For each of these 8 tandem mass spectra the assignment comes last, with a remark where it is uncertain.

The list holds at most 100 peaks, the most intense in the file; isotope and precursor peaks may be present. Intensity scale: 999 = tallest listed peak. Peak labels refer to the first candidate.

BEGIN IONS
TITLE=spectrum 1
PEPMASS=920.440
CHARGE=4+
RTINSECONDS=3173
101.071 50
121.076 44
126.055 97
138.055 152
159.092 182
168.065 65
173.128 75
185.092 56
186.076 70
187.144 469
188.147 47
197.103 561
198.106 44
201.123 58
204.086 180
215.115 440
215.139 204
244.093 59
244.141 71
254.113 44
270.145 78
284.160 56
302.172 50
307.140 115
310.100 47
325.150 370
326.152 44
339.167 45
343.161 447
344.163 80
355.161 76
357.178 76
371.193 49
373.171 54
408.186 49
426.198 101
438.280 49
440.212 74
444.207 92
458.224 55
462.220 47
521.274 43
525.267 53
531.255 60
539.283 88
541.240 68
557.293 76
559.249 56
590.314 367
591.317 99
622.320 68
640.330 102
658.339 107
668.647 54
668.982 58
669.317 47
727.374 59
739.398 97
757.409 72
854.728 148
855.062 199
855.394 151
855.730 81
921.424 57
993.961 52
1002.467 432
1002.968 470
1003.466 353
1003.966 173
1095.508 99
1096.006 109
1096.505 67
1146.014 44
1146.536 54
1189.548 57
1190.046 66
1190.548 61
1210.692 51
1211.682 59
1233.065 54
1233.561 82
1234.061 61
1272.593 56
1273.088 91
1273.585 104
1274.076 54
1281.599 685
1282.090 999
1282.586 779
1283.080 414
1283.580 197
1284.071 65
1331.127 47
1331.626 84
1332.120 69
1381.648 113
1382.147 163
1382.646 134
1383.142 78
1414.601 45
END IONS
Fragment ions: none
Candidates: unassigned

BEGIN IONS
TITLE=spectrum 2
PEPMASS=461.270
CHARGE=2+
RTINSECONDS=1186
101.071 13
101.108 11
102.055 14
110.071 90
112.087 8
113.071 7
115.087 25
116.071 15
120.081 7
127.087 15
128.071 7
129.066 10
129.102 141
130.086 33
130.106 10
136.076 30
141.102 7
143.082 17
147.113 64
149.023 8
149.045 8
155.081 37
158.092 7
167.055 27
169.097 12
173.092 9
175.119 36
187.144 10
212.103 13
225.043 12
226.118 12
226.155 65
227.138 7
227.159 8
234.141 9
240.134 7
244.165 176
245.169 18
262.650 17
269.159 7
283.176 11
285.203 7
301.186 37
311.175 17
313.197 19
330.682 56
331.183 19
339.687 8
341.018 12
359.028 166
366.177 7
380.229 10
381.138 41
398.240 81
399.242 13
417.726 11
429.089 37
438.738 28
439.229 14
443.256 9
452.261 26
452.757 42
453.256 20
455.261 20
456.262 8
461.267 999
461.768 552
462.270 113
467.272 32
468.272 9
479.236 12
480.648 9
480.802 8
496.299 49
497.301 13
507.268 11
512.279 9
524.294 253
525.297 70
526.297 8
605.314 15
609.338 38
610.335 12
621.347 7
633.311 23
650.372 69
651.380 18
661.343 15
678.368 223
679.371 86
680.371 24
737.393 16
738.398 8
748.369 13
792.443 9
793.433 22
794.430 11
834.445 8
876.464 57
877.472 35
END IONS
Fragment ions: none
Candidates: unidentified

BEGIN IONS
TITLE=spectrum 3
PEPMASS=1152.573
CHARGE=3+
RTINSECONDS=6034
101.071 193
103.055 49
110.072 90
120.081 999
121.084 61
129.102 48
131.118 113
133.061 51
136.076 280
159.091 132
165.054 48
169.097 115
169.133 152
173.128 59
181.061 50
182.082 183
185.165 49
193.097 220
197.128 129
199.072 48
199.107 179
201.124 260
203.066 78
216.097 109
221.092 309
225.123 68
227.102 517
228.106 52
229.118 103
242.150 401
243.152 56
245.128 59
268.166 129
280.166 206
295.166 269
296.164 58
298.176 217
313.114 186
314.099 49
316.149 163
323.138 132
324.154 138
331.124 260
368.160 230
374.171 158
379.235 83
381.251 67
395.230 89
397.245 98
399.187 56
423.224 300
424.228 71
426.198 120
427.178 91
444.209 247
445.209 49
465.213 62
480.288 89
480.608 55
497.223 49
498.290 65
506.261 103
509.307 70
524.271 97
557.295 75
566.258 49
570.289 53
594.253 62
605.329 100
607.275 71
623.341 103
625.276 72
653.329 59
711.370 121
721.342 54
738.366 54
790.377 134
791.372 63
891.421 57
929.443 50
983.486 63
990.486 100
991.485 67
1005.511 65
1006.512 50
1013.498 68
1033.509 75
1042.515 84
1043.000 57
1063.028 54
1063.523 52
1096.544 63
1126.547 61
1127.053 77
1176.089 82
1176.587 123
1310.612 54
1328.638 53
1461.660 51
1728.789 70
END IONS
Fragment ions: none
Candidates: no confident match

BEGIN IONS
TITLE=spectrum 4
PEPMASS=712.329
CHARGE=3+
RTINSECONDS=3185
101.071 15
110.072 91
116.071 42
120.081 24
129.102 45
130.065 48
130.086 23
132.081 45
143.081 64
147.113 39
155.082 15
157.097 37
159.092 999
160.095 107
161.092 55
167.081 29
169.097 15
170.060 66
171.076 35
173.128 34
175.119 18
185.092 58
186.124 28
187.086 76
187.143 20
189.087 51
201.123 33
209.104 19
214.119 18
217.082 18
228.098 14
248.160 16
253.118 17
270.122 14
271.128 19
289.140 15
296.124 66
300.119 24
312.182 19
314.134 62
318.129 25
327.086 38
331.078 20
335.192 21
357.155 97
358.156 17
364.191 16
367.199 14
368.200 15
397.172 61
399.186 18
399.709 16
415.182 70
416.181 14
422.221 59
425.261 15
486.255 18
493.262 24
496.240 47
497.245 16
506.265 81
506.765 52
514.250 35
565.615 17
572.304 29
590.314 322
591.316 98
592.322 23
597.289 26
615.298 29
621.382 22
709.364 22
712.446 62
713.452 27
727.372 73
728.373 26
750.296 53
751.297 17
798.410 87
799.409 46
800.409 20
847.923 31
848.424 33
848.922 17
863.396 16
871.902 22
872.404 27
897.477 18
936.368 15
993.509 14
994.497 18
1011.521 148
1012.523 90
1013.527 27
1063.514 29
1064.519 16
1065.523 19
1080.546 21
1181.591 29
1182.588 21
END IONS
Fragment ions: none
Candidates: no reliable match

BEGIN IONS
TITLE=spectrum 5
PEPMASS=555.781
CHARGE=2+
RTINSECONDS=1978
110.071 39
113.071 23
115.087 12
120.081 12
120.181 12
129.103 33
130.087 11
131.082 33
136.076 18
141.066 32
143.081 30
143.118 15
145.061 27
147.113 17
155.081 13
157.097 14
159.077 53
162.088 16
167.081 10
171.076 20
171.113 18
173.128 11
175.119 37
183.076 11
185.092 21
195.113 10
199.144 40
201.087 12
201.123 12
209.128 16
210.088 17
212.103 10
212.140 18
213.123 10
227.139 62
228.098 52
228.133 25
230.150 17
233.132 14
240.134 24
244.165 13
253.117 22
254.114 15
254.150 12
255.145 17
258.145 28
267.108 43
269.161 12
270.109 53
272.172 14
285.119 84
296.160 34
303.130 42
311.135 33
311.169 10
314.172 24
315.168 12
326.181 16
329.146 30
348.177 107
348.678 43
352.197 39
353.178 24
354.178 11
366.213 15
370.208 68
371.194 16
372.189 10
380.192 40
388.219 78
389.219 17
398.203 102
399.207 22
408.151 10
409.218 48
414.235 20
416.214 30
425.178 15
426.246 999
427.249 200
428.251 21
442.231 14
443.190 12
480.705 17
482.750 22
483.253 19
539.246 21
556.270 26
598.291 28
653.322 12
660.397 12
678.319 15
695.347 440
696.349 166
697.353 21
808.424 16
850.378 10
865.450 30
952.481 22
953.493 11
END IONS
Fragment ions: none
Candidates: unassigned

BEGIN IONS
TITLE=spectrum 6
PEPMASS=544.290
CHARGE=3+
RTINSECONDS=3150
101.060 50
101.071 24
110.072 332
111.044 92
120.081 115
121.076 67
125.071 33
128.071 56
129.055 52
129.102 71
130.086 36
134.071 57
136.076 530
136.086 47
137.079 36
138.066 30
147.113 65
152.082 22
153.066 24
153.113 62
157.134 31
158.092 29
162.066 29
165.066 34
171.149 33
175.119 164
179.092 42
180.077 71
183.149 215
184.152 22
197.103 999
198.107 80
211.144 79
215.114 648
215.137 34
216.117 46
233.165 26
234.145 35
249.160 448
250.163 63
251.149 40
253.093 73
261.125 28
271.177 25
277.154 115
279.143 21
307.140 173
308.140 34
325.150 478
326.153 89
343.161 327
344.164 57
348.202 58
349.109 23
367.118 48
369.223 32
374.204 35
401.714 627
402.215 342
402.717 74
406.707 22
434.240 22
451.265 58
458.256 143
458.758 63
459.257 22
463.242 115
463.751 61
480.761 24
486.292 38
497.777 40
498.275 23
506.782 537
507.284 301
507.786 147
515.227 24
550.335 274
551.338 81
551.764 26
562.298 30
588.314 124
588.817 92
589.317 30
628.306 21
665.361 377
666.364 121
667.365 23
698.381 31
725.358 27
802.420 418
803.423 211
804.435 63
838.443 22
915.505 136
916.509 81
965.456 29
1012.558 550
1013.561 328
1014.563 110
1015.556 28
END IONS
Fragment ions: none
Candidates: not identified

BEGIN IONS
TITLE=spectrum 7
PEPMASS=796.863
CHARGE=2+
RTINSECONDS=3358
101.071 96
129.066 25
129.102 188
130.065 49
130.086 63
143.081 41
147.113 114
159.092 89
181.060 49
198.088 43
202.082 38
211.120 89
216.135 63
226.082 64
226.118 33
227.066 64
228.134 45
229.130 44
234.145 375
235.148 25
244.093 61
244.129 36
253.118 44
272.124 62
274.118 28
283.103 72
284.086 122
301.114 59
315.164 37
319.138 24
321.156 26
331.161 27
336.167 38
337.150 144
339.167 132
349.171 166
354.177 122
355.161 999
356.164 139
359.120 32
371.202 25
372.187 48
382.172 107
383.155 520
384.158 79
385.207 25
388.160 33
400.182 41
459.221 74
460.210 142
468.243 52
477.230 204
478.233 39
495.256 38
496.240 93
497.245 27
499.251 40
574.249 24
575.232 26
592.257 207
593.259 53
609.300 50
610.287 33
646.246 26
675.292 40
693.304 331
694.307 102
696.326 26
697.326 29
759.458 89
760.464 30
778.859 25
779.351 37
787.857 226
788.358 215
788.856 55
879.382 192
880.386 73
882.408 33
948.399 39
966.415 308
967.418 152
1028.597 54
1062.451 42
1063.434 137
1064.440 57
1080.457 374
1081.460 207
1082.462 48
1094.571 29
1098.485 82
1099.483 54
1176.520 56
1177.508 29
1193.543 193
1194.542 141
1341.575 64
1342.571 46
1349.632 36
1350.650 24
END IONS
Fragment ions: none
Candidates: unassigned

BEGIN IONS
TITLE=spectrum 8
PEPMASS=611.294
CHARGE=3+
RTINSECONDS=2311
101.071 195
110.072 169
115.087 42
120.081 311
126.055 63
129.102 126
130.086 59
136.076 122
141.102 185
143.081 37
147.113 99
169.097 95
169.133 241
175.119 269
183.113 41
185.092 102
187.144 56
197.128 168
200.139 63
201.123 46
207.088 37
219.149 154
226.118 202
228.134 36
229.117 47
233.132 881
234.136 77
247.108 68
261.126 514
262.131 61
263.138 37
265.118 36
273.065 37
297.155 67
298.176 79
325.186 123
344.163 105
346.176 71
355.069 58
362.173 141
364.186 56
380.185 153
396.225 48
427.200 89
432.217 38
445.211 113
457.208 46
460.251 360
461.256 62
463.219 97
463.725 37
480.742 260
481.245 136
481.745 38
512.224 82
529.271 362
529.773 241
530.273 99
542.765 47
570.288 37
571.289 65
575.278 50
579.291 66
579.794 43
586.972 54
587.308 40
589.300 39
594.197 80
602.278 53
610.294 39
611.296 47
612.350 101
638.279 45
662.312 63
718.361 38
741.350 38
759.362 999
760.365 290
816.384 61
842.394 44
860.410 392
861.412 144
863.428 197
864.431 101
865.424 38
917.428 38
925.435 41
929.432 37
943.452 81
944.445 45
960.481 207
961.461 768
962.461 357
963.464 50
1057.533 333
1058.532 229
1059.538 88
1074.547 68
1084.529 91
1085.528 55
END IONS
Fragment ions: none
Candidates: no confident match

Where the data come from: Species of origin: Drosophila melanogaster. Proteins were proteolysed with trypsin. Peptides were fragmented with HCD and the spectra were recorded on Q Exactive.